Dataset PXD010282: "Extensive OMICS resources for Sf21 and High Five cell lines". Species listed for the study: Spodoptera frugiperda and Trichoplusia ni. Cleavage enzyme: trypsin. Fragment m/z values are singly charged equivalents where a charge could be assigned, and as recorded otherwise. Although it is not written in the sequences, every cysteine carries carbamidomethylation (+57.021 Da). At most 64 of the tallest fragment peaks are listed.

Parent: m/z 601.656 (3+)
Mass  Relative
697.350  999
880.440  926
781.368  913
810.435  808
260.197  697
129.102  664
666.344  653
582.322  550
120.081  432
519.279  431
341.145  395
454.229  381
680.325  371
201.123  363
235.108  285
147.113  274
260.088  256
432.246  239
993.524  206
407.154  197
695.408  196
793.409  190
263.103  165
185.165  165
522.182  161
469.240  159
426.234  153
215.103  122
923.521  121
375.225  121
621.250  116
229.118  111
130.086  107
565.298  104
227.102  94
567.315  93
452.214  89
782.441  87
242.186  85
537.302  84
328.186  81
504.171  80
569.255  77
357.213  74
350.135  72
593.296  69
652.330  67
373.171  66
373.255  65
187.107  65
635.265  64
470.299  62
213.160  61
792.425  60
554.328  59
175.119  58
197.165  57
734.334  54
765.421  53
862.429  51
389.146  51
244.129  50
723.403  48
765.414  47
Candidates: {"DIKPENILVDFSGDLK": "99%"}
Share of listed intensity explained: 84%
Peak assignments: 147.113 y1 | 260.197 y2 | 375.225 y3 | 432.246 y4 | 519.279 y5 | 666.344 y6 | 781.368 y7 | 880.440 y8 | 993.524 y9 | 229.118 b2 | 357.213 b3 | 697.350 b6 | 810.435 b7 | 923.521 b8 | 129.102 y1-H2O | 130.086 y1-NH3 | 242.186 y2-H2O | 862.429 y8-H2O | 565.298 b5-H2O | 680.325 b6-NH3 | 792.425 b7-H2O | 793.409 b7-NH3 | 201.123 a2 | 782.441 a7 | 185.165 internal-LV-CO | 187.107 internal-VD-CO | 213.160 internal-LV | 215.103 internal-VD | 227.102 internal-PE | 235.108 internal-FS | 260.088 internal-SGD | 263.103 internal-DF | 328.186 internal-LVD | 341.145 internal-PEN | 350.135 internal-DFS | 373.171 internal-SGDL | 407.154 internal-DFSG | 454.229 internal-PENI | 469.240 internal-KPEN | 567.315 internal-PENIL | 120.081 Imm-F